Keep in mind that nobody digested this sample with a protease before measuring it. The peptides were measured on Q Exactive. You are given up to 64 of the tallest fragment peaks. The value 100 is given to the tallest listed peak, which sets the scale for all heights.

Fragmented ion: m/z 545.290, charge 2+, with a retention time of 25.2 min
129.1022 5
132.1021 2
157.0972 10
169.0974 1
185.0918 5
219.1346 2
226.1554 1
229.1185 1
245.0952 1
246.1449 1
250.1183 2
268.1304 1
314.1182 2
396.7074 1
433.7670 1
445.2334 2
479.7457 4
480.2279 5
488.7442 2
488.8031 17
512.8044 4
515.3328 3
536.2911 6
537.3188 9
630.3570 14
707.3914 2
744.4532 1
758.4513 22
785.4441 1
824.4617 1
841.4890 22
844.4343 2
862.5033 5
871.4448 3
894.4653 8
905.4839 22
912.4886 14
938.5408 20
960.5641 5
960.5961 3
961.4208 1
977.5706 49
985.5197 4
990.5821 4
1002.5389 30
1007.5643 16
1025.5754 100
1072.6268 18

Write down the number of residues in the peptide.
9 residues long.

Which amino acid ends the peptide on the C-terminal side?
L/I (leucine or isoleucine).

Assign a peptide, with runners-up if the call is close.
- SPM[Oxidation]KDRLNL, very high

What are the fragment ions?
y1	132.1021
a2	157.0972
b2	185.0918
y2-NH3	229.1185
y2	246.1449
b3-CH4SO	268.1304
b3-H2O	314.1182
b8++	479.7457
y4	515.3328
y5	630.3570
y6	758.4513
y7-CH4SO	841.4890
b7	844.4343
y7	905.4839
y8-CH4SO	938.5408
y8-NH3	985.5197
y8	1002.5389

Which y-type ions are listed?
y1, y2, y4, y5, y6, y7 and y8.

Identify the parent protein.
Tubulin-specific chaperone cofactor E-like protein (TBCEL, Q5QJ74), residues 41 to 49.

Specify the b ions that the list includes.
b2, b7 and b8.

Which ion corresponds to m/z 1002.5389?
It is y8 at m/z 1002.5389: the last 8 residues (PMKDRLNL), charge 1+.